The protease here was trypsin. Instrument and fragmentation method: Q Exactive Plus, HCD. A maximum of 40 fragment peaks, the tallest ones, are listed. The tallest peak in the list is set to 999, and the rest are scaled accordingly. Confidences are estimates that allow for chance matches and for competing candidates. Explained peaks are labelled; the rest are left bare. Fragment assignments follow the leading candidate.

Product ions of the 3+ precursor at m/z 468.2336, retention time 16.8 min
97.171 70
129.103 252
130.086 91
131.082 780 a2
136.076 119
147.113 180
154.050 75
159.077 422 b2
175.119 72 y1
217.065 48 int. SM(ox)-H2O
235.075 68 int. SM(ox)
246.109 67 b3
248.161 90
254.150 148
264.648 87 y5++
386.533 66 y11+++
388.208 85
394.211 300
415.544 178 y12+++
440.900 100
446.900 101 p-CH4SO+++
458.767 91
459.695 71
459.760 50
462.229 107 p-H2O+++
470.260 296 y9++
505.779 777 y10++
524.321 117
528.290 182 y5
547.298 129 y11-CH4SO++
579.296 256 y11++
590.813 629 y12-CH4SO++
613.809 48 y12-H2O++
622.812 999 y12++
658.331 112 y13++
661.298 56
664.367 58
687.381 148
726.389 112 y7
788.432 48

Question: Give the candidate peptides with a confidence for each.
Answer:
- SASM(ox)AGRPTPAGQR | 99%